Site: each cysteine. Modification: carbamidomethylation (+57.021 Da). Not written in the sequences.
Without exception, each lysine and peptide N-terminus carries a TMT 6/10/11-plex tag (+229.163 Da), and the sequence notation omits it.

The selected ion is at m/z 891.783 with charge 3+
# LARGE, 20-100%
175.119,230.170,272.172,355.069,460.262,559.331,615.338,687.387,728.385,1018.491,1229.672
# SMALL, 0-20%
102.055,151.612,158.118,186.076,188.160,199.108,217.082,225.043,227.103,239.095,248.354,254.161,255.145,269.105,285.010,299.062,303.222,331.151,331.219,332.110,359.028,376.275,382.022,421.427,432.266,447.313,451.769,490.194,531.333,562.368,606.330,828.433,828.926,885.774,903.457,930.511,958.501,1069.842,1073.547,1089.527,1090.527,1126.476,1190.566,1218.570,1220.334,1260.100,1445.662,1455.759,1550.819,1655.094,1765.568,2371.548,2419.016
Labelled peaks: 175.119 [y1], 272.172 [y2], 451.769 [y6^2+], 1229.672 [y9], 615.338 [y9^2+], 1455.759 [y11], 728.385 [y11^2+], 828.433 [y13^2+], 331.219 [b1], 460.262 [b2], 559.331 [b3], 687.387 [b4], 903.457 [b6], 1018.491 [b7], 1089.527 [b8], 1218.570 [b9], 254.161 [y2-H2O], 255.145 [y2-NH3], 606.330 [y9-H2O^2+], 303.222 [a1], 432.266 [a2], 531.333 [a3], 885.774 [parent-H2O^3+], 199.108 [int. PT], 217.082 [int. TD], 227.103 [int. EP], 332.110 [int. TDD], 102.055 [immonium E], 230.170 [whole tag], 1090.527 [b8 iso1]
Top candidate: TEVQTDDAEPEPTESKGEPR
How sure: very high
PTMs: only the fixed ones
Chemical formula: C106[13C]8H183N27[15N]2O44
Theoretical neutral mass: 2672.3183 Da
Share of listed intensity explained: 71%
Bonds covered: 12 of 19
Observed mass: 2672.327 Da
Order taken from the database: T5-D6, P10-E11, P12-E14, S15-E18

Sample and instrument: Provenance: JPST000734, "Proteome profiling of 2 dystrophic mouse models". The sample comes from Mus musculus. Sample details: strain: C57BL/6 background; material: tibialis anterior muscle; health: mixed: healthy and Duchenne muscular dystrophy models; multiplexed genotypes: wild type, mdx, mdx52 (3 mice each); fraction: IEF fraction 18. The proteins had been digested by trypsin. Fragmentation: HCD; instrument: Q Exactive.